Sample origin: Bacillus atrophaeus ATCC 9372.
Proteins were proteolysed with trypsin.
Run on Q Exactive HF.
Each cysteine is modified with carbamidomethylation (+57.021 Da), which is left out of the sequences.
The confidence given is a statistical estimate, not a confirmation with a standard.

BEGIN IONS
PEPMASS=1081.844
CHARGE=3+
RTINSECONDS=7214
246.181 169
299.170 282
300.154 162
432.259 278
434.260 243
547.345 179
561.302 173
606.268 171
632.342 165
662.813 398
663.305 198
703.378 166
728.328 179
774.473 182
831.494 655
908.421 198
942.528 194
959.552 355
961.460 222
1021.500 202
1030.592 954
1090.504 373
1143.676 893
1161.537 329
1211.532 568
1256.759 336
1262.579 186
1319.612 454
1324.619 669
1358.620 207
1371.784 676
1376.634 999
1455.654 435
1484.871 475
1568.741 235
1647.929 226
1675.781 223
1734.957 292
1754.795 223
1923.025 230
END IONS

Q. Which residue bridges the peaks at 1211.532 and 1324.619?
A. A residue mass of 113.084, that of leucine or isoleucine (L/I), matches the observed gap of 113.087.

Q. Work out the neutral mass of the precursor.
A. Computed: 3242.510 Da. Method: (m/z − 1.00728) × 3.

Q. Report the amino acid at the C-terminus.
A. Lysine, written K.

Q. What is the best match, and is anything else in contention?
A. AFNEDPETHAVIMIGEIGGTAEEEAAEWVK
Match probability: 0.99
Next best: none found

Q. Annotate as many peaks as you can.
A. y2 = 246.181, internal-IGE = 300.154, y3 = 432.259, y4 = 561.302, b11++ = 606.268, y5 = 632.342, b12++ = 662.813, y6 = 703.378, b13++ = 728.328, y8 = 961.460, y9 = 1090.504, y10 = 1161.537, b11 = 1211.532, y11 = 1262.579, y12 = 1319.612, b12 = 1324.619, y13-H2O = 1358.620, y13 = 1376.634, b13 = 1455.654, b14 = 1568.741, y16 = 1675.781, b16 = 1754.795

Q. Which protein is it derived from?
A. Succinate--CoA ligase [ADP-forming] subunit alpha (sucD, A0ABM5LWL2), residues 194 to 223.